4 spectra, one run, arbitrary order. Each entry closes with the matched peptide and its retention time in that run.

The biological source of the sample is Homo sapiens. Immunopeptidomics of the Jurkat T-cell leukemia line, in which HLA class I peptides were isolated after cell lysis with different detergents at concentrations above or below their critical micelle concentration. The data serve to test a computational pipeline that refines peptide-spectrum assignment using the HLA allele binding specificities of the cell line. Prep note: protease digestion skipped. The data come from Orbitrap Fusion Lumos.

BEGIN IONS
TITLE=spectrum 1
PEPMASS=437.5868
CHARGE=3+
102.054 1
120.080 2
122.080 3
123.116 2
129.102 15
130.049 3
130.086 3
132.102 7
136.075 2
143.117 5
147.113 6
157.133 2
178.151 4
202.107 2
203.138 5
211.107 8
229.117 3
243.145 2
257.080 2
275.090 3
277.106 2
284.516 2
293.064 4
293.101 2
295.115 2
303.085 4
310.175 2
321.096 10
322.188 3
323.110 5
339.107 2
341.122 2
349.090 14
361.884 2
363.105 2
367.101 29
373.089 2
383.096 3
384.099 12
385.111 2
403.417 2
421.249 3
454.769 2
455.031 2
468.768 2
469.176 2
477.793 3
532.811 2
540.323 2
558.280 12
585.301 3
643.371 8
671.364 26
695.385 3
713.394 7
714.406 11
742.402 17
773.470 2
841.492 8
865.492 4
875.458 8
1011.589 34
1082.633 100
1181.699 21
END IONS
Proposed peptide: [Acetyl]-SVAGLKKQFYK, almost certain
Peak annotations: 102.054: a1, 120.080: immonium F, 129.102: y1-H2O, 130.049: b1, 130.086: y1-NH3, 136.075: immonium Y, 147.113: y1, 211.107: b2-H2O, 229.117: b2, 310.175: y2, 421.249: y6++, 477.793: y7++, 585.301: y4, 713.394: y5, 841.492: y6, 1011.589: y8, 1082.633: y9, 1181.699: y10
Elution time: 50.3 minutes

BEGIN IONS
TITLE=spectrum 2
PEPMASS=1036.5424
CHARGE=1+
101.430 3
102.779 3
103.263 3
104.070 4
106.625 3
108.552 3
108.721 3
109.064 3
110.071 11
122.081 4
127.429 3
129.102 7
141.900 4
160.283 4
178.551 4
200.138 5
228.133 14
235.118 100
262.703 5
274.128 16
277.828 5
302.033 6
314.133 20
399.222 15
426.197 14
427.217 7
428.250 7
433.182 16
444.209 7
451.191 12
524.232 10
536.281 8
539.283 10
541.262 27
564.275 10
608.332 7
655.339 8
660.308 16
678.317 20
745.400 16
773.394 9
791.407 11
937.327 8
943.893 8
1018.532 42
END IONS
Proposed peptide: HPTDININL, almost certain
Peak annotations: 110.071: immonium H, 228.133: y2-H2O, 235.118: b2, 314.133: PTD internal, 427.217: PTDI internal, 433.182: b4-H2O, 444.209: TDIN internal, 451.191: b4, 536.281: a5, 541.262: PTDIN internal, 564.275: b5, 660.308: b6-H2O, 678.317: b6, 773.394: b7-H2O, 791.407: b7, 1018.532: parent-H2O
Elution time: 61.0 minutes

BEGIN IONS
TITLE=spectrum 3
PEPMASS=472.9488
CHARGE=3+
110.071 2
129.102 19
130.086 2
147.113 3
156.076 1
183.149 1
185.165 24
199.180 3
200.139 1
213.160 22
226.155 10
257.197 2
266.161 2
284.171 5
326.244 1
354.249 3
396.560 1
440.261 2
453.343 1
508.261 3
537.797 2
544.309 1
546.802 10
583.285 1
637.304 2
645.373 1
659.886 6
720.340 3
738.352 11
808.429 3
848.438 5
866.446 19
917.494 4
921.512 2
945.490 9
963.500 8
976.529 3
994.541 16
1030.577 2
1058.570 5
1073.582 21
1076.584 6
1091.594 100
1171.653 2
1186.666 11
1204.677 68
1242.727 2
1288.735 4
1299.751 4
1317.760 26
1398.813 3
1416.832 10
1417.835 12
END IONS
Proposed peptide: VLLPKKTESHHK, almost certain
Peak annotations: 110.071: immonium H, 129.102: y1-H2O, 130.086: y1-NH3, 147.113: y1, 185.165: a2, 213.160: b2, 226.155: PK internal, 257.197: KK internal, 266.161: y2-H2O, 284.171: y2, 326.244: b3, 354.249: PKK internal, 508.261: y4, 637.304: y5, 720.340: y6-H2O, 738.352: y6, 848.438: y7-H2O, 866.446: y7, 976.529: y8-H2O, 994.541: y8, 1073.582: y9-H2O, 1091.594: y9, 1186.666: y10-H2O, 1204.677: y10, 1299.751: y11-H2O, 1317.760: y11, 1416.832: parent, 1417.835: parent isotope
Elution time: 22.6 minutes

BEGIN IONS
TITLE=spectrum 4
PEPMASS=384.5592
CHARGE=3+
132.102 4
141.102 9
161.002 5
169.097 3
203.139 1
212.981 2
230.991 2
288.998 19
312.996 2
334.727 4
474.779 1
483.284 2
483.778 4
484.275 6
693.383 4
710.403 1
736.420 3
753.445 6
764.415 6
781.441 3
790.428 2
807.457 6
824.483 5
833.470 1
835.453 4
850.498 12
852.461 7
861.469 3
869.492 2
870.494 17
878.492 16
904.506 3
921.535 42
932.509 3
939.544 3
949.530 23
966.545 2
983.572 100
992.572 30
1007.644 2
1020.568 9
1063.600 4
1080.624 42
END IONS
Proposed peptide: APPTRRAQAAL, almost certain
Peak annotations: 132.102: y1, 141.102: a2, 169.097: b2, 203.139: y2, 483.284: y9-H2O++, 483.778: y9-NH3++, 710.403: PTRRAQ internal, 850.498: a8, 861.469: b8-NH3, 869.492: y8-NH3, 878.492: b8, 921.535: a9, 932.509: b9-NH3, 949.530: b9, 966.545: y9-NH3, 983.572: y9, 992.572: a10, 1020.568: b10, 1063.600: y10-NH3, 1080.624: y10
Elution time: 29.0 minutes